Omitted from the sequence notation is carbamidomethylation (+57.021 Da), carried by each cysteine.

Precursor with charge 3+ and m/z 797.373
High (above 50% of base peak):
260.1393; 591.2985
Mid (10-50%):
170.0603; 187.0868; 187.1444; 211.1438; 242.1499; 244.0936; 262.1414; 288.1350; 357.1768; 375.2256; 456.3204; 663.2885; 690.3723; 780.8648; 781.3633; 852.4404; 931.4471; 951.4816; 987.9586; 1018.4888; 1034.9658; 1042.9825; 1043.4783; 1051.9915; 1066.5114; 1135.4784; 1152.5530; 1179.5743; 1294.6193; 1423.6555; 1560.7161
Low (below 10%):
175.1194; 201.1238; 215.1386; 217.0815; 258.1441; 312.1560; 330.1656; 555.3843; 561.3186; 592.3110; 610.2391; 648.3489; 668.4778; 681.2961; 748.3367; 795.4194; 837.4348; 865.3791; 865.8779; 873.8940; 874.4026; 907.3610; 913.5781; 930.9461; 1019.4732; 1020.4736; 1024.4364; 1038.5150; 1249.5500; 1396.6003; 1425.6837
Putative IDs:
#1 TWQDLWHEDLDNFVSELDK (0.98)
Mods: none | Calculated mass: 2389.0863 Da | Cleavages seen: 14 of 18 | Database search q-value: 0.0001 | Measured neutral mass: 2389.097 Da | Residues the ladder does not order: T1-W2, D4-L5, S15-E16, D18-K19
Peak assignments: 217.08: SE internal | 244.09: QD internal | 260.14: a2 | 262.14: y2 | 288.14: b2 | 312.16: SEL-H2O internal | 330.17: SEL internal | 357.18: QDL internal | 375.23: y3 | 591.30: y5 | 690.37: y6 | 780.86: y13²⁺ | 781.36: y13²⁺ M+1 | 837.43: y7 | 865.38: y14-NH3²⁺ | 865.88: y14-NH3²⁺ M+1 | 873.89: y14²⁺ | 874.40: y14²⁺ M+1 | 951.48: y8 | 987.96: y16²⁺ | 1042.98: y17-H2O²⁺ | 1043.48: y17-NH3²⁺ | 1051.99: y17²⁺ | 1066.51: y9 | 1179.57: y10 | 1294.62: y11 | 1423.66: y12 | 1560.72: y13

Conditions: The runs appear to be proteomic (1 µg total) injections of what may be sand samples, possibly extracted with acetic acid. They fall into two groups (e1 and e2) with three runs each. Digest: trypsin. Fragment ions were generated by HCD.